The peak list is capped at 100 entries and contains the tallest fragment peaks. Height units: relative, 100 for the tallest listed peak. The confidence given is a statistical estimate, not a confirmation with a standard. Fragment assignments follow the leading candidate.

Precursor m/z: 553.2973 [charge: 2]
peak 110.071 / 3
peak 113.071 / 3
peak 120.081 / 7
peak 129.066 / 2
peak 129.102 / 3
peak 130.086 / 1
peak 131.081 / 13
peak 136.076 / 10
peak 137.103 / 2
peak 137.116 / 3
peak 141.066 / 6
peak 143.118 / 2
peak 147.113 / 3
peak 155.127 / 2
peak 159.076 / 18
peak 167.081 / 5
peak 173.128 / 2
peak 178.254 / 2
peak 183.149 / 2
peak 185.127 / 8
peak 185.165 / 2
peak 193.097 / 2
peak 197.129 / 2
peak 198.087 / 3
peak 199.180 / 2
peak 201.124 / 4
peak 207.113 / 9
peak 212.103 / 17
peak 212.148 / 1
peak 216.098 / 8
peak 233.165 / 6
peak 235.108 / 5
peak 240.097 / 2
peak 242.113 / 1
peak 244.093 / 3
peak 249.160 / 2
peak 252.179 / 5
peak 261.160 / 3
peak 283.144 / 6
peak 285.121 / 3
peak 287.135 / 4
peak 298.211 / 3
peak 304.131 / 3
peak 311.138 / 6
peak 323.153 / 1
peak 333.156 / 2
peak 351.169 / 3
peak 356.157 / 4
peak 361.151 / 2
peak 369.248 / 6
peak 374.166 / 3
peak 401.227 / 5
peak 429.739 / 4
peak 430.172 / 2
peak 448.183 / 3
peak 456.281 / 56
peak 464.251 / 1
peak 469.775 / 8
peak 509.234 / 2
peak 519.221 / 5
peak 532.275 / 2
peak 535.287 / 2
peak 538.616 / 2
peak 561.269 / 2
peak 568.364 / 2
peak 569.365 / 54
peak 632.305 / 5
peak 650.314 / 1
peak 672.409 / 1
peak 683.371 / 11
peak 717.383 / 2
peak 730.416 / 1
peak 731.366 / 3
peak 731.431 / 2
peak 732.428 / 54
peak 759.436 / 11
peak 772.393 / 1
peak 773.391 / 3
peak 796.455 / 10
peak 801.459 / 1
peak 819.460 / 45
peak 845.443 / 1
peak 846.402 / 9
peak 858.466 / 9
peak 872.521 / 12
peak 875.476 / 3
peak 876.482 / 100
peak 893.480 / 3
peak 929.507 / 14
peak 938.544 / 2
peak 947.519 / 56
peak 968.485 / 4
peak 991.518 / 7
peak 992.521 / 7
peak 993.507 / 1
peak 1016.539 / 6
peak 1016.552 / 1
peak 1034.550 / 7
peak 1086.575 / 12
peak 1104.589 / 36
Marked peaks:
185.127,y1
298.211,y2
369.248,y3
456.281,y4
569.365,y5
732.428,y6
819.460,y7
876.482,y8
947.519,y9
1034.550,y10
159.076,b2
287.135,b4
374.166,b5
650.314,b7
401.227,y7-H2O²⁺
858.466,y8-H2O
429.739,y8-H2O²⁺
929.507,y9-H2O
1016.539,y10-H2O
141.066,b2-H2O
212.103,b3-H2O
356.157,b5-H2O
519.221,b6-H2O
632.305,b7-H2O
131.081,a2
129.066,int AG
173.128,int IS-CO
198.087,int SAG-H2O
201.124,int IS
216.098,int SAG
136.076,imm. Y
Sequences that fit:
1. ASAGSYISALR[Label:13C(6)15N(4)] | very strong, 99%
Modified residues: a heavy SILAC label on R11; Elemental formula: C41[13C]6H78N10[15N]4O16; Theoretical neutral mass: 1104.5803 Da; Precursor error: -0.2 ppm; Explained intensity: 65%; Bond coverage: 10 of 10; Species: Homo sapiens; Residues the ladder does not order: none

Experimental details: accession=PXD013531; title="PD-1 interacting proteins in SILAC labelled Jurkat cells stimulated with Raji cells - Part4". The sample was prepared from Homo sapiens. Experimental condition: strain: Jurkat T cells with heavy-labelled Raji B cells; material: PD-1-OST affinity-purified complexes from cell lysate; extract: Strep-Tactin affinity purification. Peptides were generated by digestion with trypsin. The instrument used was Orbitrap Fusion Lumos. The peak lists were processed by MaxQuant, which moves fragments of known charge to their 1+ m/z.